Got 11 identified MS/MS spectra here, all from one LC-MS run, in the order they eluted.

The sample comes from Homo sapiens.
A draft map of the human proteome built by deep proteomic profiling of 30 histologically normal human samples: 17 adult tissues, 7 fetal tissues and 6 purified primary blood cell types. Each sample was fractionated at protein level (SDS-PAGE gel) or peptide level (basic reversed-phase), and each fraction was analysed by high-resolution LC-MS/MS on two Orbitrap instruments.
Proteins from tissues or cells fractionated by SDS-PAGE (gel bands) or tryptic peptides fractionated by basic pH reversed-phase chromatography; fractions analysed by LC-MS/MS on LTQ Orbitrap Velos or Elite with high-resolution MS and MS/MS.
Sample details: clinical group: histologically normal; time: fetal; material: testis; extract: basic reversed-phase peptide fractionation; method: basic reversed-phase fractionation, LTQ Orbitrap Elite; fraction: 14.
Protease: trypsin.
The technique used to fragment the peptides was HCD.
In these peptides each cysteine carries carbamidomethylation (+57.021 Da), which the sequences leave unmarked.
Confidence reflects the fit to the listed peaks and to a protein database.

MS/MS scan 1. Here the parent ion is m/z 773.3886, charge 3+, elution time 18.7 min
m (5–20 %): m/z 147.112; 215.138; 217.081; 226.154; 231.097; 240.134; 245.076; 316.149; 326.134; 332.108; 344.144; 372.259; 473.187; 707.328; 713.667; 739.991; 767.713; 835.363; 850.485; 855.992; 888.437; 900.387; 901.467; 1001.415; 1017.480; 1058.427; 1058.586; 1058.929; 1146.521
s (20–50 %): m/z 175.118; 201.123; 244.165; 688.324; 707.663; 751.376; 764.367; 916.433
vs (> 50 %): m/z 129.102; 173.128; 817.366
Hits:
1) RSEVSEEVTENGTEEAAKKPK (highly likely)
Elemental formula: C95H160N28O39 | Matched intensity: 38%
Annotation:
| m/z | ion |
|---|---|
| 147.112 | y1 |
| 244.165 | y2 |
| 372.259 | y3 |
| 1058.586 | y10 |
| 688.324 | b6 |
| 817.366 | b7 |
| 916.433 | b8 |
| 1017.480 | b9 |
| 1146.521 | b10 |
| 129.102 | y1-H2O |
| 226.154 | y2-H2O |
| 888.437 | a8 |
| 767.713 | precursor-NH3^3+ |
| 316.149 | internal SEV |

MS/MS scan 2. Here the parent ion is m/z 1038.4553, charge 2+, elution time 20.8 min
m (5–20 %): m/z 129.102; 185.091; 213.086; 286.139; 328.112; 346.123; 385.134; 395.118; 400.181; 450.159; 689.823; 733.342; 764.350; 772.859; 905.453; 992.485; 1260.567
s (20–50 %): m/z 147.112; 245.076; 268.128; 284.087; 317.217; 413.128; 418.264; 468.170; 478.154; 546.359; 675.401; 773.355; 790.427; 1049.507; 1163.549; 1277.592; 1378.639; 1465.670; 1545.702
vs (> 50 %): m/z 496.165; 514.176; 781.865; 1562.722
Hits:
1) [Gln->pyro-Glu]-QGDETPSTNNGSDDEKTGLK (almost certain)
Elemental formula: C82H130N24O39 | Matched intensity: 93%
Annotation:
| m/z | ion |
|---|---|
| 147.112 | y1 |
| 317.217 | y3 |
| 418.264 | y4 |
| 546.359 | y5 |
| 675.401 | y6 |
| 790.427 | y7 |
| 905.453 | y8 |
| 992.485 | y9 |
| 1049.507 | y10 |
| 1163.549 | y11 |
| 1277.592 | y12 |
| 1378.639 | y13 |
| 689.823 | y13^2+ |
| 1465.670 | y14 |
| 733.342 | y14^2+ |
| 1562.722 | y15 |
| 781.865 | y15^2+ |
| 284.087 | b3 |
| 413.128 | b4 |
| 514.176 | b5 |
| 129.102 | y1-H2O |
| 1260.567 | y12-NH3 |
| 1545.702 | y15-NH3 |
| 772.859 | y15-H2O^2+ |
| 773.355 | y15-NH3^2+ |
| 395.118 | b4-H2O |
| 496.165 | b5-H2O |
| 385.134 | a4 |
| 185.091 | internal PS |
| 245.076 | internal DE |
| 268.128 | internal TPS-H2O |
| 286.139 | internal TPS |
| 328.112 | internal DET-H2O |
| 346.123 | internal DET |
| 400.181 | internal PSTN |

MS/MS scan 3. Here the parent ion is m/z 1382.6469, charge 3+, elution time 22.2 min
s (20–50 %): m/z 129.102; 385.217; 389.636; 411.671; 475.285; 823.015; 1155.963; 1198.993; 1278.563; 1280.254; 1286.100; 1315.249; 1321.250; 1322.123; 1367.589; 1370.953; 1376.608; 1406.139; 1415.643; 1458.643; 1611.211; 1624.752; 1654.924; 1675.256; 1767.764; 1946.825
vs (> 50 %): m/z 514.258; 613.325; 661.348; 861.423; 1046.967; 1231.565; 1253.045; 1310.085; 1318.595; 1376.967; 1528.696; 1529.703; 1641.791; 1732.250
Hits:
1) GKQAEVANQETKEDLPAEN[Deamidated]GETKTEESPASDEAGEKEAK (highly likely)
Elemental formula: C169H273N47O74 | Matched intensity: 55%
Annotation:
| m/z | ion |
|---|---|
| 475.285 | y4 |
| 661.348 | y6 |
| 861.423 | y8 |
| 1231.565 | y12 |
| 1318.595 | y13 |
| 1046.967 | y20^2+ |
| 1253.045 | y24^2+ |
| 385.217 | b4 |
| 514.258 | b5 |
| 613.325 | b6 |
| 1528.696 | b14 |
| 1641.791 | b15 |
| 129.102 | y1-H2O |
| 1624.752 | b15-NH3 |
| 1406.139 | b26-NH3^2+ |
| 1376.608 | precursor-H2O^3+ |
| 1376.967 | precursor-NH3^3+ |
| 1529.703 | b14 iso1 |

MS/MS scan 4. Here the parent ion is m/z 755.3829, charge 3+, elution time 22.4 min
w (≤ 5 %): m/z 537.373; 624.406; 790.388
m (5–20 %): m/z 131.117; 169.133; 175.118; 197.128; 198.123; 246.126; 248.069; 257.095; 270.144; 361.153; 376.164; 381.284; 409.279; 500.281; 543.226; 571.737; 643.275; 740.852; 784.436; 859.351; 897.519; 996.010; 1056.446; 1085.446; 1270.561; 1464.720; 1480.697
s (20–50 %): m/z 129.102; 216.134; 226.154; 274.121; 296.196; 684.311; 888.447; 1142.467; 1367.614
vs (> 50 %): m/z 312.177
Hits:
1) ICSKPVVLPKGPESESEDHR (almost certain)
Elemental formula: C96H158N28O33S | Matched intensity: 83%
Annotation:
| m/z | ion |
|---|---|
| 175.118 | y1 |
| 312.177 | y2 |
| 643.275 | y5 |
| 859.351 | y7 |
| 1085.446 | y9 |
| 543.226 | y9^2+ |
| 1142.467 | y10 |
| 571.737 | y10^2+ |
| 1270.561 | y11 |
| 1367.614 | y12 |
| 684.311 | y12^2+ |
| 1480.697 | y13 |
| 740.852 | y13^2+ |
| 790.388 | y14^2+ |
| 888.447 | y16^2+ |
| 996.010 | y18^2+ |
| 274.121 | b2 |
| 361.153 | b3 |
| 784.436 | b7 |
| 897.519 | b8 |
| 246.126 | a2 |
| 169.133 | internal PV-CO |
| 197.128 | internal PV |
| 198.123 | internal SK-H2O |
| 216.134 | internal SK |
| 226.154 | internal KP |
| 248.069 | internal CS |
| 296.196 | internal PVV |
| 376.164 | internal CSK |
| 409.279 | internal PVVL |

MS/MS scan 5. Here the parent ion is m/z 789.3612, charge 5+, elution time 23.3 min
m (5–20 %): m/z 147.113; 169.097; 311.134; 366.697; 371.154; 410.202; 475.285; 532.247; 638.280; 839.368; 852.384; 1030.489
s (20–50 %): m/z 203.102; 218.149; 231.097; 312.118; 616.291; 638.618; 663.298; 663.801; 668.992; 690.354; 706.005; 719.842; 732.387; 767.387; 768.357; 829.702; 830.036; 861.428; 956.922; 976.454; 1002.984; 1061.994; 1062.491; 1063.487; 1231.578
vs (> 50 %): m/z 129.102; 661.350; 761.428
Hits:
1) [Gln->pyro-Glu]-QAEVANQETKEDLPAENGETKTEESPASDEAGEKEAK (highly likely)
Elemental formula: C161H256N44O71 | Matched intensity: 41%
Annotation:
| m/z | ion |
|---|---|
| 147.113 | y1 |
| 218.149 | y2 |
| 475.285 | y4 |
| 661.350 | y6 |
| 732.387 | y7 |
| 366.697 | y7^2+ |
| 861.428 | y8 |
| 976.454 | y9 |
| 1063.487 | y10 |
| 532.247 | y10^2+ |
| 1231.578 | y12 |
| 616.291 | y12^2+ |
| 839.368 | y16^2+ |
| 312.118 | b3 |
| 129.102 | y1-H2O |
| 371.154 | internal PASD |

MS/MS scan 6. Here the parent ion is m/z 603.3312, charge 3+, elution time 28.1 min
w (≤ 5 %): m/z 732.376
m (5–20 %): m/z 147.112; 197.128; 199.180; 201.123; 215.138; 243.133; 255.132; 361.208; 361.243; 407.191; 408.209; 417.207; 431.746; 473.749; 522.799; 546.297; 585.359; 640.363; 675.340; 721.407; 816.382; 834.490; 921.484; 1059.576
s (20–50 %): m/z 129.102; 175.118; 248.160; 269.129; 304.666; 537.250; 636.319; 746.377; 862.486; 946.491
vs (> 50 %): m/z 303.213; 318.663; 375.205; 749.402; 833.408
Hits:
1) [Carbamyl]-ARHEVLLISAEQDKR (almost certain)
Elemental formula: C76H130N26O25 | Matched intensity: 80%
Annotation:
| m/z | ion |
|---|---|
| 175.118 | y1 |
| 303.213 | y2 |
| 546.297 | y4 |
| 675.340 | y5 |
| 746.377 | y6 |
| 833.408 | y7 |
| 417.207 | y7^2+ |
| 946.491 | y8 |
| 473.749 | y8^2+ |
| 1059.576 | y9 |
| 408.209 | b3 |
| 537.250 | b4 |
| 269.129 | b4^2+ |
| 636.319 | b5 |
| 318.663 | b5^2+ |
| 749.402 | b6 |
| 375.205 | b6^2+ |
| 862.486 | b7 |
| 431.746 | b7^2+ |
| 816.382 | y7-NH3 |
| 732.376 | b6-NH3 |
| 522.799 | b9-H2O^2+ |
| 721.407 | a6 |
| 834.490 | a7 |
| 201.123 | internal IS |

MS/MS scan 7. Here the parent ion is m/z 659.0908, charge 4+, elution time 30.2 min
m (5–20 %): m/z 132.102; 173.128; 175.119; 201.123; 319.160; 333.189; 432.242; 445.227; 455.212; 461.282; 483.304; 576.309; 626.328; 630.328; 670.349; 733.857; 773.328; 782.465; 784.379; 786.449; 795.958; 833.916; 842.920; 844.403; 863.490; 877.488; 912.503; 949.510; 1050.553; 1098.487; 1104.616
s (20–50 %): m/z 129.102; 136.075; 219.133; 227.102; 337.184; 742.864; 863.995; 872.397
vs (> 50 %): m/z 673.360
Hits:
1) [Carbamyl]-RAIVHDNKDGTYAVTYIPDKTGR (highly likely)
Elemental formula: C114H181N35O37 | Matched intensity: 49%
Annotation:
| m/z | ion |
|---|---|
| 175.119 | y1 |
| 333.189 | y3 |
| 461.282 | y4 |
| 576.309 | y5 |
| 673.360 | y6 |
| 337.184 | y6^2+ |
| 786.449 | y7 |
| 949.510 | y8 |
| 1050.553 | y9 |
| 483.304 | b4 |
| 742.864 | b13^2+ |
| 842.920 | b15^2+ |
| 733.857 | b13-H2O^2+ |
| 833.916 | b15-H2O^2+ |
| 173.128 | internal VT-CO |
| 201.123 | internal VT |
| 136.075 | imm Y |

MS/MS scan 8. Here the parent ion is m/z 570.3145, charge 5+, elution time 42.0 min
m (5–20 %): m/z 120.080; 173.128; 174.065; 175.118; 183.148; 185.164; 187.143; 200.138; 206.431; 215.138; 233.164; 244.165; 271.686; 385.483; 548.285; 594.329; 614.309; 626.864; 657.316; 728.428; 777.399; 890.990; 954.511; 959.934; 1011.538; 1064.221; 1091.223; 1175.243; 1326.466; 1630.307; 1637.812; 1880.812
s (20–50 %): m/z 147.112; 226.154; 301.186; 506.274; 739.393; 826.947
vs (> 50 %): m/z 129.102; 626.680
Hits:
1) [Carbamyl]-VKGDVDVTLPKVEGDLKGPEADIKGPK (almost certain)
Elemental formula: C125H211N33O42 | Matched intensity: 63%
Annotation:
| m/z | ion |
|---|---|
| 147.112 | y1 |
| 244.165 | y2 |
| 301.186 | y3 |
| 271.686 | y5^2+ |
| 728.428 | y7 |
| 1011.538 | y10 |
| 506.274 | y10^2+ |
| 626.864 | y12^2+ |
| 826.947 | y16^2+ |
| 890.990 | y17^2+ |
| 594.329 | y17^3+ |
| 626.680 | y18^3+ |
| 657.316 | b6 |
| 129.102 | y1-H2O |
| 226.154 | y2-H2O |
| 187.143 | internal TL-CO |
| 215.138 | internal TL |

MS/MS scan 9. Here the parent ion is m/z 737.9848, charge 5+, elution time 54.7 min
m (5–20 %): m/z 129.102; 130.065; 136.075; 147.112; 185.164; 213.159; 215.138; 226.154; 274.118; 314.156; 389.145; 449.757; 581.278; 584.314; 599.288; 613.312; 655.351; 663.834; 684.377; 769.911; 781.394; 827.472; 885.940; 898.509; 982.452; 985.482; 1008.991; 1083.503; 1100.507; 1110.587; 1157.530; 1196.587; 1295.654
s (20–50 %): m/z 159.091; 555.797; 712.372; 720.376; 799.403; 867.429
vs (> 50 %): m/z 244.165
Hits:
1) [Carbamyl]-NRPTSISWDGLDSGKLYTLVLTDPDAPSRKDPK (almost certain)
Elemental formula: C161H257N45O54 | Matched intensity: 84%
Annotation:
| m/z | ion |
|---|---|
| 147.112 | y1 |
| 244.165 | y2 |
| 827.472 | y7 |
| 898.509 | y8 |
| 449.757 | y8^2+ |
| 1110.587 | y10 |
| 555.797 | y10^2+ |
| 613.312 | y11^2+ |
| 663.834 | y12^2+ |
| 720.376 | y13^2+ |
| 769.911 | y14^2+ |
| 314.156 | b2 |
| 599.288 | b5 |
| 712.372 | b6 |
| 799.403 | b7 |
| 985.482 | b8 |
| 1100.507 | b9 |
| 1157.530 | b10 |
| 885.940 | b16^2+ |
| 129.102 | y1-H2O |
| 226.154 | y2-H2O |
| 581.278 | b5-H2O |
| 781.394 | b7-H2O |
| 1008.991 | b18-H2O^2+ |
| 684.377 | a6 |
| 185.164 | internal LV-CO |
| 213.159 | internal LV |
| 215.138 | internal TL |
| 274.118 | internal SW |
| 389.145 | internal SWD |
| 584.314 | internal PSRKD |
| 136.075 | imm Y |
| 159.091 | imm W |

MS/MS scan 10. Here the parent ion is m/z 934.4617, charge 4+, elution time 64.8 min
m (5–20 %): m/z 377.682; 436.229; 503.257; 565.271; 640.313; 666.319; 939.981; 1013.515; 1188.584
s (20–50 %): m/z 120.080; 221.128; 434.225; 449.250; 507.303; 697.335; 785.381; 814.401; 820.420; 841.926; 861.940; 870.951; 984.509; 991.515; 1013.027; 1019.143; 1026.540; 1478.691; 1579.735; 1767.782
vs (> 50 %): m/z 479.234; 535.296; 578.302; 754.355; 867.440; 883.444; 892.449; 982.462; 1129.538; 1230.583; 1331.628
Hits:
1) [Carbamyl]-LGQHVPTLHPTSEELTIAGMTFTTFDLGGHEQAR (almost certain)
Elemental formula: C163H252N46O53S | Matched intensity: 77%
Annotation:
| m/z | ion |
|---|---|
| 503.257 | y4 |
| 640.313 | y5 |
| 697.335 | y6 |
| 754.355 | y7 |
| 377.682 | y7^2+ |
| 867.440 | y8 |
| 434.225 | y8^2+ |
| 982.462 | y9 |
| 1129.538 | y10 |
| 565.271 | y10^2+ |
| 1230.583 | y11 |
| 1331.628 | y12 |
| 666.319 | y12^2+ |
| 1478.691 | y13 |
| 1579.735 | y14 |
| 479.234 | b4 |
| 578.302 | b5 |
| 1026.540 | b9 |
| 785.381 | b14^2+ |
| 841.926 | b15^2+ |
| 892.449 | b16^2+ |
| 984.509 | b18^2+ |
| 1013.027 | b19^2+ |
| 883.444 | b16-H2O^2+ |
| 939.981 | b17-H2O^2+ |
| 449.250 | internal PTLH |
| 120.080 | imm F |

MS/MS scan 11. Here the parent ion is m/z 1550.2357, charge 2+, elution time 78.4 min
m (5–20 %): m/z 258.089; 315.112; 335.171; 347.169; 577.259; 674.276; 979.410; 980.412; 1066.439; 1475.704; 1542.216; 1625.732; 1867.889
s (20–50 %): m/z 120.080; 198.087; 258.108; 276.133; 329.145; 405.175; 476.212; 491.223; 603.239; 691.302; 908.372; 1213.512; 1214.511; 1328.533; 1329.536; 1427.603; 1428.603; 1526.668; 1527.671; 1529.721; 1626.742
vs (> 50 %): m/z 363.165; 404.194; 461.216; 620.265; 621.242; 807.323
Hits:
1) [Carbamyl]-TAFQEALDAAGDKLVVVDFSATWCGPCK (almost certain)
Elemental formula: C136H207N35O44S2 | Matched intensity: 93%
Annotation:
| m/z | ion |
|---|---|
| 404.194 | y3 |
| 461.216 | y4 |
| 621.242 | y5 |
| 807.323 | y6 |
| 908.372 | y7 |
| 979.410 | y8 |
| 1066.439 | y9 |
| 1213.512 | y10 |
| 1328.533 | y11 |
| 1427.603 | y12 |
| 1526.668 | y13 |
| 1625.732 | y14 |
| 363.165 | b3 |
| 491.223 | b4 |
| 620.265 | b5 |
| 691.302 | b6 |
| 198.087 | b2-H2O |
| 603.239 | b5-NH3 |
| 674.276 | b6-NH3 |
| 335.171 | a3 |
| 258.089 | internal PC |
| 258.108 | internal QE |
| 276.133 | internal FQ |
| 315.112 | internal CGP |
| 329.145 | internal QEA |
| 347.169 | internal AFQ |
| 405.175 | internal FQE |
| 476.212 | internal AFQE |
| 120.080 | imm F |
| 980.412 | y8 iso1 |
| 1214.511 | y10 iso1 |
| 1329.536 | y11 iso1 |
| 1428.603 | y12 iso1 |
| 1527.671 | y13 iso1 |
| 1626.742 | y14 iso1 |